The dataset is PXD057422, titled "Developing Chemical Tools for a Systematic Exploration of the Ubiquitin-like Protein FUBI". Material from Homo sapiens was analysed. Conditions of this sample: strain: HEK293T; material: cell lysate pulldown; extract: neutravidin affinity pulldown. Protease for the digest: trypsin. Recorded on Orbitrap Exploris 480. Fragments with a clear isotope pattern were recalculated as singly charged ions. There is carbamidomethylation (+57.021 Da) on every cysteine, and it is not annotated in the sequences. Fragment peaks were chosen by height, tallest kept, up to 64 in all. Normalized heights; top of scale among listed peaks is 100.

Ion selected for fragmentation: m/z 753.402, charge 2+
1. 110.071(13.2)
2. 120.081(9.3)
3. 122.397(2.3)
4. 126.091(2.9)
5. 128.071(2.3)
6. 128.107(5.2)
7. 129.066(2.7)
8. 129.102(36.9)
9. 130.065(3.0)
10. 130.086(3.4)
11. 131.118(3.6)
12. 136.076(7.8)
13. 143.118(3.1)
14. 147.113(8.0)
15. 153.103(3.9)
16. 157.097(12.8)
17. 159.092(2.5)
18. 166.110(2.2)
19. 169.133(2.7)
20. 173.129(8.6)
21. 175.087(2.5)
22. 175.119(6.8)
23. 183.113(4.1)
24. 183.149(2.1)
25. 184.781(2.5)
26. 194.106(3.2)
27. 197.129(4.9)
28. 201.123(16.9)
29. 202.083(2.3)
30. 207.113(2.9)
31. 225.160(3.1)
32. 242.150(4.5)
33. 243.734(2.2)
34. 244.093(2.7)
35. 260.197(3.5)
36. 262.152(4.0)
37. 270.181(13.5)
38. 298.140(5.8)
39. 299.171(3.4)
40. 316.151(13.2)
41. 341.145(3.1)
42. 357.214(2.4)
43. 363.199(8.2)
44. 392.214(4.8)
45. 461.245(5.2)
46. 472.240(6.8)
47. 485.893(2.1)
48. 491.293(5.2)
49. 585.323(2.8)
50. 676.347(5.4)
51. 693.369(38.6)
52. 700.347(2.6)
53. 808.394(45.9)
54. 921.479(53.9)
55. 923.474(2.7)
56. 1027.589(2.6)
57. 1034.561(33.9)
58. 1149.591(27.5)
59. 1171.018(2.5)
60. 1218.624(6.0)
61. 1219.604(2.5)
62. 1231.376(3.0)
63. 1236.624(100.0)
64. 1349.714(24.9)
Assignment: GVISDILDW[Oxidation]KTSR
Est. probability: 90%
Close rivals: none
Modified residues: oxidation on W9 | Molecular formula: C66H108N18O22 | Theoretical neutral mass: 1504.7886 Da | Share of listed intensity explained: 77% | Cleavages seen: 11 of 12 | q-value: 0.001 | Protein: Acetyl-CoA carboxylase 1 (ACACA, Q13085) | Residues: 2200-2212 | Measured neutral mass: 1504.789 Da
Fragment ions: {"129.10": "a2", "157.10": "b2", "159.09": "imm(W)", "173.13": "internal IS-CO", "175.12": "y1", "183.11": "internal IS-H2O", "201.12": "internal IS", "262.15": "y2", "270.18": "b3", "298.14": "internal ISD-H2O", "316.15": "internal ISD", "357.21": "b4", "363.20": "y3", "461.25": "y7²⁺", "472.24": "b5", "491.29": "y4", "585.32": "b6", "676.35": "y5-NH3", "693.37": "y5", "808.39": "y6", "921.48": "y7", "1034.56": "y8", "1149.59": "y9", "1219.60": "y10-NH3", "1236.62": "y10", "1349.71": "y11"}